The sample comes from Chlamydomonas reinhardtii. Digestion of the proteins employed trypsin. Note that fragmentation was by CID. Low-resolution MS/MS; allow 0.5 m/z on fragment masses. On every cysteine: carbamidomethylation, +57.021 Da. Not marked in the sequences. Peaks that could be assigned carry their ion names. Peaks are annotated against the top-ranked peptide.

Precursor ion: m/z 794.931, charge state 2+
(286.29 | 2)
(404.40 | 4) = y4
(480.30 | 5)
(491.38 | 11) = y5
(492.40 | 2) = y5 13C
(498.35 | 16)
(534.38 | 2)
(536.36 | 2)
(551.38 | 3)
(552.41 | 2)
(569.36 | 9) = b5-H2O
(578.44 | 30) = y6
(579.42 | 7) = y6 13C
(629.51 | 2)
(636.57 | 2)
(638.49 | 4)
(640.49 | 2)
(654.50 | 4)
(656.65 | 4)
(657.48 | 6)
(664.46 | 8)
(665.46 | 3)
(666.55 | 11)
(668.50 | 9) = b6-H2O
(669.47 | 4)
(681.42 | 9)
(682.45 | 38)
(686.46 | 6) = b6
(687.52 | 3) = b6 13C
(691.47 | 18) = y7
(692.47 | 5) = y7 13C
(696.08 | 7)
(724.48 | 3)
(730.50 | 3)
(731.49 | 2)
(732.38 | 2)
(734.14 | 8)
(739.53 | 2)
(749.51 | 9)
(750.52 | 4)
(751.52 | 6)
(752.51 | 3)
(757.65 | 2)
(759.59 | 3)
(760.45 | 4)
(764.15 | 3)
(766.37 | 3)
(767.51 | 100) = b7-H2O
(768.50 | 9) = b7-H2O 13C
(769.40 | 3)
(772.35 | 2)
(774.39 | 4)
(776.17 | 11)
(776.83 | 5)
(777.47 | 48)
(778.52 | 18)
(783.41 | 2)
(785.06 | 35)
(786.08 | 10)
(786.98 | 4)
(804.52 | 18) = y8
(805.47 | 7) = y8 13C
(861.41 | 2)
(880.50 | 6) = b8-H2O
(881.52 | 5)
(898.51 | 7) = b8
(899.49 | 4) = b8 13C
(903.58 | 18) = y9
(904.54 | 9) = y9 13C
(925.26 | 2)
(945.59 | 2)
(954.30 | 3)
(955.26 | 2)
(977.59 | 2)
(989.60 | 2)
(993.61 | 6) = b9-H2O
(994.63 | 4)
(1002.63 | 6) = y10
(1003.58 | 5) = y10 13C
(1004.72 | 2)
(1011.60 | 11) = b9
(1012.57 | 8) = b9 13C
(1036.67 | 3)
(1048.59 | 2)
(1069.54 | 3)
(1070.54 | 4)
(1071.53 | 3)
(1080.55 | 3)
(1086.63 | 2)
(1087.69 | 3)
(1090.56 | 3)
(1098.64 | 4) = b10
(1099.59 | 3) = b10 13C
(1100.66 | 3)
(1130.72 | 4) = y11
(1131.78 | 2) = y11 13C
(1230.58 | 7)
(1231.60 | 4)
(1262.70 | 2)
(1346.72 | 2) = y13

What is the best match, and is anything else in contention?
ELSEQVVLLSSSAAR, 0.99

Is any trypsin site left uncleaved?
No.

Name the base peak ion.
m/z 767.51, ion b7-H2O, the first 7 residues (ELSEQVV), charge 1+ after loss of water.

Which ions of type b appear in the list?
b6, b8, b9 and b10.

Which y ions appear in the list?
y4, y5, y6, y7, y8, y9, y10, y11 and y13.